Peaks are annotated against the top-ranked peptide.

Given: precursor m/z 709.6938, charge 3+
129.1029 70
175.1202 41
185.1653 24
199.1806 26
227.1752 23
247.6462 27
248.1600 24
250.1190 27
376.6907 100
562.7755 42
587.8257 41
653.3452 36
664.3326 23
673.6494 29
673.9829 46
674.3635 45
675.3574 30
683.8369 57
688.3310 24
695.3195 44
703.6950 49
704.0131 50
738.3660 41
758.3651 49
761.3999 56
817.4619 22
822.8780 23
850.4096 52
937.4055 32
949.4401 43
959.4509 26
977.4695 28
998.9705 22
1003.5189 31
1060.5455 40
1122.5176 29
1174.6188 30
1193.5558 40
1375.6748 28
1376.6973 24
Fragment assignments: 175.1202 [y1], 247.6462 [y3^2], 376.6907 [y5^2], 562.7755 [y9^2], 683.8369 [y11^2], 822.8780 [y13^2], 761.3999 [b6], 1003.5189 [b8], 1060.5455 [b9], 1375.6748 [b12], 937.4055 [y7-17], 949.4401 [y15-17^2], 998.9705 [y16-17^2], 185.1653 [a2], 703.6950 [precursor-18^3], 704.0131 [precursor-17^3]
Likeliest peptide: IVNRYDIEGISDEEYRR (0.90)
Mods: none; Formula: C91H143N27O32; Calculated monoisotopic mass: 2126.0392 Da; Explained intensity: 45%; Backbone bonds with an ion: 7 of 16; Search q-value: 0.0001; From protein: AIR synthase related protein, C-terminal domain (DEACI_1918, A0A8S0WNE0); Location: 92-108; Organism: Acididesulfobacillus acetoxydans

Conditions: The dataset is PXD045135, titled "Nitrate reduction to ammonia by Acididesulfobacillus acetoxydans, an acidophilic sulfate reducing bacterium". The specimen is from Acididesulfobacillus acetoxydans. Sample details: strain: DSM 29876; material: cells; medium: anoxic basal medium with glycerol and yeast extract; time: mid-exponential phase; treatment: sulfate as electron acceptor (20 mM sulfate). Proteins were subjected to digestion with trypsin. Measured on Orbitrap Exploris 480 (HCD).